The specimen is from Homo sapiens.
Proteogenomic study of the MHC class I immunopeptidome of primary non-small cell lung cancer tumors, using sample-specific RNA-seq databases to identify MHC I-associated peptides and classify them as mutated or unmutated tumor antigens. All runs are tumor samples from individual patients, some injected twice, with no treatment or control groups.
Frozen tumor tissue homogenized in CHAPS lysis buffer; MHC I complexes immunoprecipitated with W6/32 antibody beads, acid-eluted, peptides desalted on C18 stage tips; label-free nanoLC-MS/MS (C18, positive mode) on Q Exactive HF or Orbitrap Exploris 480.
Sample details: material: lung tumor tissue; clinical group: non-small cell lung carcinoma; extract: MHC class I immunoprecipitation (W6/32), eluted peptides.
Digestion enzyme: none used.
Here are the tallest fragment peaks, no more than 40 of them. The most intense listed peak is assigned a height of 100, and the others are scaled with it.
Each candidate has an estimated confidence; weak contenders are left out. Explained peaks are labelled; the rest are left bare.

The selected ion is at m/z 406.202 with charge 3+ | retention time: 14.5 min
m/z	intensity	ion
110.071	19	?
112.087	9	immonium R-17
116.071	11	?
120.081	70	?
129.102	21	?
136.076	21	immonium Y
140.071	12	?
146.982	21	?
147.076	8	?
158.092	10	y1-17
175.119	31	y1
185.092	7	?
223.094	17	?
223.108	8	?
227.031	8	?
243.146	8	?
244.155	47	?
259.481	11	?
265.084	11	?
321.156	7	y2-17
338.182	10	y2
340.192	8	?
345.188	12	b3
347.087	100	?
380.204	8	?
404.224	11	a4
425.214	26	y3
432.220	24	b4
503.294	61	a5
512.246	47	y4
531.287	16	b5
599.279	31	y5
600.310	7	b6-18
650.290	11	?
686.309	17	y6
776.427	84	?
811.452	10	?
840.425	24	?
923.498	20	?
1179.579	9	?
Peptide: STRSVSSSSYR
Confidence: confident
Mods: none; Explained intensity: 38%; Bond coverage: 8 of 10; Protein: Vimentin (VIM, P08670); Protein positions: 2-12; Neutral mass: 1215.584 Da; Residues whose order the peaks leave open: S1-R3